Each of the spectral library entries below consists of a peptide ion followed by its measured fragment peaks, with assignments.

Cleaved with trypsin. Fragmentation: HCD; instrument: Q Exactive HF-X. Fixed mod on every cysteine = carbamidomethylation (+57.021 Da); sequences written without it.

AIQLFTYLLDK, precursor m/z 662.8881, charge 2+
101.073   312 imm Q
104.054   39
114.093   56
120.083   176 imm F
129.104   175 y(1)-H2O
130.088   77 y(1)-NH3
136.078   71 imm Y
147.115   194 y(1)
157.136   999 a(2)
159.115   880
171.115   57
173.131   41
175.121   43
181.099   41
183.115   108
185.131   406 b(2)
185.167   151
187.110   290
197.131   65
199.110   96
200.142   123
201.126   63
213.163   89
214.158   119
224.143   46
225.126   44
227.106   45
228.138   90
242.153   137
246.184   40
252.137   44
260.201   96
262.143   140 y(2)
270.148   71
282.186   50
296.127   87
299.175   234
300.938   108
302.139   111
313.191   462 b(3)
314.138   79
319.115   176
342.133   62
367.166   102
373.285   115
375.229   192 y(3)
378.206   44 int(TYL)
384.193   110
384.264   41
385.178   41
400.235   46
412.259   44
426.278   70 b(4)
431.270   45
444.165   113
455.233   43
486.280   49
488.315   140 y(4)
491.731   41
492.225   57
499.222   93
525.275   69 int(LFTY)
541.757   40
543.394   97
545.335   47
554.311   42
555.753   51
557.250   52
561.820   295 y(9)-H2O++
563.282   94
563.616   43
571.278   39
598.338   205
618.294   48
623.789   39
637.283   50
651.369   374
654.385   51
674.438   121
685.324   63
745.473   169
752.430   280 y(6)
785.416   45
786.475   39
842.952   45
844.427   58
844.917   40
858.560   158
864.905   63
899.500   477 y(7)
914.543   89
915.528   141
921.444   43
1012.585   349 y(8)
1028.614   53
1070.552   84
1123.620   98 y(9)-NH3
1124.640   47
1140.647   192 y(9)
1301.708   120
Confidence: near certain

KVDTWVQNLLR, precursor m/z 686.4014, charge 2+
101.073   28 imm Q
101.109   85 a(1)
102.057   29
104.055   35
110.073   48
120.083   184
127.177   25
129.104   999
130.088   56
136.077   57
143.120   31
147.115   114
159.094   33 imm W
171.116   41
175.121   268 y(1)
183.152   247
185.167   25
187.074   61
197.131   37
199.111   54
199.183   39
200.142   75 int(VQ-CO)
200.176   39 a(2)
201.126   27
204.137   42
210.164   52 b(2)-H2O
211.147   112 b(2)-NH3
214.121   41
215.142   108
216.101   69
228.137   51 int(VQ)
228.174   109 b(2)
230.117   25
233.168   48
243.137   105
245.081   26
246.184   46
261.162   27
271.181   46 y(2)-NH3
285.160   29
288.207   54 y(2)
300.952   32
301.119   25
325.191   49 b(3)-H2O
326.174   35 b(3)-NH3
334.144   94
340.191   73
343.203   165 b(3)
372.192   41
385.157   29
400.186   57
401.291   33 y(3)
416.256   27 a(4)
421.249   25
426.241   47 b(4)-H2O
444.252   38 b(4)
453.279   27
477.241   25
501.321   353
515.339   75 y(4)
519.300   54
548.278   40
556.328   25
583.296   75
593.296   75
602.338   47 a(5)
612.320   38 b(5)-H2O
630.336   39 b(5)
643.399   181 y(5)
669.377   61
670.359   41
675.357   57
677.384   114
677.889   177 precursor-NH3++
689.394   43
701.398   30
706.379   41
707.379   59
729.407   35 b(6)
742.468   270 y(6)
788.447   69
820.382   32
853.448   46
854.456   72
917.505   38
924.492   55
925.493   96
928.548   231 y(7)
930.544   30
995.497   31
1017.562   34
1029.599   239 y(8)
1046.549   26
1126.599   37
1127.584   31
1144.626   549 y(9)
1159.622   31
1161.589   36
1243.695   200 y(10)
1245.688   43
Confidence: near certain

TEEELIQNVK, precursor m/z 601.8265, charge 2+
101.072   139 imm Q
102.057   146 imm E
115.088   110
120.082   213
127.089   137
129.068   90
129.104   532 y(1)-H2O
130.088   146 y(1)-NH3
136.078   209
140.073   134
147.115   348 y(1)
155.084   160
165.072   160
168.068   133
173.131   229
175.121   915
185.094   135
185.131   85
186.127   92
191.088   335
200.142   88
201.126   295
203.105   999 a(2)
213.090   102 b(2)-H2O
215.142   135
218.154   124
219.082   359
229.120   151
230.098   128
231.101   878 b(2)
234.128   85
241.084   116
242.154   156
243.112   274
243.138   175
246.186   83 y(2)
257.165   100
258.094   217
258.151   143
260.201   112
269.129   126
275.175   236
276.105   95
286.145   102
287.139   133
310.218   97
333.127   203
342.214   120
343.163   136
357.181   77
360.146   153 b(3)
360.229   222 y(3)
372.183   100 int(EEL)
388.257   114
400.226   114
446.213   110
470.277   151 y(4)-H2O
471.265   202 y(4)-NH3
488.289   401 y(4)
489.193   111 b(4)
493.811   114
494.241   97
500.318   96
502.233   82
517.353   213
534.323   90
538.260   79
558.388   90
562.343   144
566.240   99
570.849   356
571.292   155
580.298   258
584.138   170
584.358   334
585.344   98
592.821   78 precursor-H2O++
594.335   101
630.440   309
648.348   95
649.298   162
698.403   95
700.415   91
713.298   226
714.461   289 y(6)
750.352   253
759.482   425
762.401   125
764.413   97
814.353   229
843.505   277 y(7)
863.473   78
872.570   291
897.433   85
927.474   123
945.496   265
972.550   574 y(8)
986.612   373
1057.652   97
1068.623   87
Confidence: near certain